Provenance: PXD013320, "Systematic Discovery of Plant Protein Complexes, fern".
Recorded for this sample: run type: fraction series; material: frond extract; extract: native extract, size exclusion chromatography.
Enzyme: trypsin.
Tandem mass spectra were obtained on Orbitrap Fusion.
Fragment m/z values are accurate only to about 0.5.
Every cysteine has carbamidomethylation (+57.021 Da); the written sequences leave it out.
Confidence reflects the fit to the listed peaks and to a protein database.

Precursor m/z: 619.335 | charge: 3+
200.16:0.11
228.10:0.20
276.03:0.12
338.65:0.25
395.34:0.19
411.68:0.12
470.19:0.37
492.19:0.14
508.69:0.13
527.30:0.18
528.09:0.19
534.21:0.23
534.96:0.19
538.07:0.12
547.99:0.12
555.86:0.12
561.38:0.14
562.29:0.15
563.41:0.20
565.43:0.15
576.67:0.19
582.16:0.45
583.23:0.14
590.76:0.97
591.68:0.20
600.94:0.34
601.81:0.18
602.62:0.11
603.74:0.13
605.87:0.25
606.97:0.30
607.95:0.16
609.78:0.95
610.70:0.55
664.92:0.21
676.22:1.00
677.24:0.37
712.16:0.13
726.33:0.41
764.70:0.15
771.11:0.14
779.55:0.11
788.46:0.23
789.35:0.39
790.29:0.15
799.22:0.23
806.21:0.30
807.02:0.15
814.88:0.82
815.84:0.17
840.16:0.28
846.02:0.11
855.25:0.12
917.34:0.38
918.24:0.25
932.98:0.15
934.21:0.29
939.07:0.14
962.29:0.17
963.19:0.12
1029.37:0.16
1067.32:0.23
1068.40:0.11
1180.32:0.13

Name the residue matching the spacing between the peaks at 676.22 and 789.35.
Observed difference: 113.13. Matching residue: leucine or isoleucine (L/I). Residue mass: 113.08.

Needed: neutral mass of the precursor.
1854.983 Da, where the mass equals 3 times (m/z − 1.00728).

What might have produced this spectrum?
{"NIADNPTNVQLPGVYIK": "almost certain"}

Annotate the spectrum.
* 228.10 = b2
* 338.65 = y6^2
* 411.68 = b8-H2O^2
* 470.19 = b9^2
* 508.69 = y9^2
* 528.09 = b5
* 534.21 = b10^2
* 590.76 = b11^2
* 664.92 = y12^2
* 676.22 = y6
* 677.24 = y6 13C
* 726.33 = b7
* 779.55 = y14^2
* 789.35 = y7
* 790.29 = y7 13C
* 799.22 = b15^2
* 814.88 = y15^2
* 840.16 = b8
* 855.25 = b16^2
* 917.34 = y8
* 918.24 = y8 13C
* 1067.32 = b10
* 1068.40 = b10 13C

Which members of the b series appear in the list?
b2, b5, b7, b8, b9, b10, b11, b15 and b16.

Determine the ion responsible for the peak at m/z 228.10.
The signal at m/z 228.10 corresponds to b2, namely the first 2 residues (NI), charge 1+.

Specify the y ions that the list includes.
y6, y7, y8, y9, y12, y14 and y15.